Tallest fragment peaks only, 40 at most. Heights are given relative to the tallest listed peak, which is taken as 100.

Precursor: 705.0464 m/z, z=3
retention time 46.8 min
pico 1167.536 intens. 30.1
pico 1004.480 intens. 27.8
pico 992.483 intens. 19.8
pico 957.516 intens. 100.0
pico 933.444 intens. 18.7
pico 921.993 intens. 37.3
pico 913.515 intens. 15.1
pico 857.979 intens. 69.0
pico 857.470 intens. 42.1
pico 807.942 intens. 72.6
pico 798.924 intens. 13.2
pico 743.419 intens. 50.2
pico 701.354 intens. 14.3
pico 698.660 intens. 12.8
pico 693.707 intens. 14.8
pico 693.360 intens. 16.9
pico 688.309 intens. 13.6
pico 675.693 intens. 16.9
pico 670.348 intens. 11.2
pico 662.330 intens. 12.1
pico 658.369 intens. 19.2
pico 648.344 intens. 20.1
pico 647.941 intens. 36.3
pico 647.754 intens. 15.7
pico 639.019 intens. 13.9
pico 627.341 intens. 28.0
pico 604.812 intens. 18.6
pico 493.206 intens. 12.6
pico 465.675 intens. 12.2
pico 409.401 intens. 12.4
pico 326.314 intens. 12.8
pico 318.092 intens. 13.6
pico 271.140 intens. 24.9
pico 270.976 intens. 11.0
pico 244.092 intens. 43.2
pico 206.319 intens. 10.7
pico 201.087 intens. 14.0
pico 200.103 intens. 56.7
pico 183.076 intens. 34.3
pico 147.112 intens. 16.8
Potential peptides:
* AQAEVEGLGKGVARLSAEAEK	0.90
Molecular formula: C89H153N27O32 | Theoretical neutral mass: 2112.1175 Da | Mass error: -0.1 ppm | Share of listed intensity explained: 53% | Cleavages seen: 7 of 20 | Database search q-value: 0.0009 | Species: Mus musculus | Precursor neutral mass: 2112.117 Da | Order taken from the database: A1-Q2, G7-L8, G9-E20
Annotation:
147.112,y1
183.076,b2-NH3
200.103,b2
201.087,AE internal
271.140,b3
658.369,y13++
743.419,y15++
798.924,y16-H2O++
807.942,y16++
857.470,y17++
857.979,y17++ 13C
921.993,y18++
957.516,y19++

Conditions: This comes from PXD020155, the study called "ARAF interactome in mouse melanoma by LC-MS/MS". Species sampled: Mus musculus. The study asks which proteins bind ARAF in NRAS-mutated mouse melanoma cells. Endogenous ARAF was immunoprecipitated from ARAF-only cells (BRAF and CRAF double knockout, 5 replicates) and from control cells with shRNA knockdown of ARAF (4 replicates). The immune complexes were compared by label-free quantitative LC-MS/MS. Sample details: strain: NRAS-mutated mouse melanoma cells; material: cultured melanoma cells; medium: HAM F-12 with 10% fetal bovine serum; extract: anti-ARAF immunoprecipitation, on-bead tryptic digest. For digestion, trypsin was used. Recorded with HCD fragmentation (instrument: Q Exactive HF-X).